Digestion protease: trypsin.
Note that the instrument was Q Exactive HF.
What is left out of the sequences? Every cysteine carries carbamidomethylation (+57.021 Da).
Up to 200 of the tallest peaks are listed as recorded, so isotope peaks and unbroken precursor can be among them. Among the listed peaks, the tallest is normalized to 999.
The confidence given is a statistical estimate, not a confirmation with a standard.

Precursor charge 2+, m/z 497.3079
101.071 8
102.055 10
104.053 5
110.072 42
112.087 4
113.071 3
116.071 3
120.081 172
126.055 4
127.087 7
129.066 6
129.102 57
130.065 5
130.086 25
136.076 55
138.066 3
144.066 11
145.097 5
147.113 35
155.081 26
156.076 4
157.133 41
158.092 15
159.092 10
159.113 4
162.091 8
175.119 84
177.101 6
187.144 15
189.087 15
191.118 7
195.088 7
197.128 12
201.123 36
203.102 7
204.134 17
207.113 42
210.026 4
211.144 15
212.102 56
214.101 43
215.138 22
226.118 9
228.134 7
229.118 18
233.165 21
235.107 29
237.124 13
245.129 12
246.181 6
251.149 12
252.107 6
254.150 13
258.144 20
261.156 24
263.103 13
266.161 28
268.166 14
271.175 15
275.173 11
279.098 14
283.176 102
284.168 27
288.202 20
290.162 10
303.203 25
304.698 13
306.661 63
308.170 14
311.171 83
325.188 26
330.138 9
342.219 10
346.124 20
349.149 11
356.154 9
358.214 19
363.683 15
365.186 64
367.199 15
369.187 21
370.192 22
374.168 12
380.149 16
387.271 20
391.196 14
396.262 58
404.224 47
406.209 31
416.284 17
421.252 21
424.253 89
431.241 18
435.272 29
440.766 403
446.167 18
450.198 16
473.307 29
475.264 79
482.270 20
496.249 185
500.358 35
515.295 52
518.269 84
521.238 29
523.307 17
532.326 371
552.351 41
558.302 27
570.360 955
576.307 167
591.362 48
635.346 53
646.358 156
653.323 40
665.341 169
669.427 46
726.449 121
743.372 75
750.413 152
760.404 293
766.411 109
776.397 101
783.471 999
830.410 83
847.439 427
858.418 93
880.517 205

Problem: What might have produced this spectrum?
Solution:
- LPGGVPGLGVK: high

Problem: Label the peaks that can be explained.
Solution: 783.471 [y9], 570.360 [y6], 440.766 [y10++], 880.517 [y10], 726.449 [y8], 424.253 [b5], 311.171 [PGGV internal], 396.262 [a5], 129.102 [y1-H2O], 212.102 [PGG internal], 669.427 [y7], 147.113 [y1], 473.307 [y5], 325.188 [b4], 130.086 [y1-NH3], 303.203 [y3], 416.284 [y4], 211.144 [b2], 268.166 [b3], 254.150 [GVP internal], 228.134 [GLG internal], 246.181 [y2]